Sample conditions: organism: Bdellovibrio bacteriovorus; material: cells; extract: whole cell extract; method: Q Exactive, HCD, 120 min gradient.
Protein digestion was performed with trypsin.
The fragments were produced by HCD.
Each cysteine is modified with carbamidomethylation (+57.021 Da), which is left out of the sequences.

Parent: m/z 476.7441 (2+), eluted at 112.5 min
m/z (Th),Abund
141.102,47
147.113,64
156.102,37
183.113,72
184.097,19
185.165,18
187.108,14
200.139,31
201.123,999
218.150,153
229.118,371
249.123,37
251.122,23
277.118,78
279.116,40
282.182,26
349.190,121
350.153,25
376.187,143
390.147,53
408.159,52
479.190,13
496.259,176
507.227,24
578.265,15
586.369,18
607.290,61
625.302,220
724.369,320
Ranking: {"DLVEFMAK": "secure, 99%"}
Chemical formula: C43H69N9O13S; Calculated monoisotopic mass: 951.4736 Da; Precursor error: +0.1 ppm; Matched intensity: 91%; Bond coverage: 6 of 7; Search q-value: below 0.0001; From protein: RNA-binding protein KhpA (khpA, A0A150WDU6); Location: 6-13; Precursor neutral mass: 951.474 Da
Identified fragments:
y_1: 147.113
y_2: 218.150
y_3: 349.190
y_4: 496.259
y_5: 625.302
y_6: 724.369
b_2: 229.118
y_2-18: 200.139
y_5-18: 607.290
a_2: 201.123
int. EF-28: 249.123
int. FM-28: 251.122
int. EF: 277.118
int. FM: 279.116
int. FMA: 350.153
int. VEF: 376.187
int. EFM-18: 390.147
int. EFM: 408.159
int. VEFM: 507.227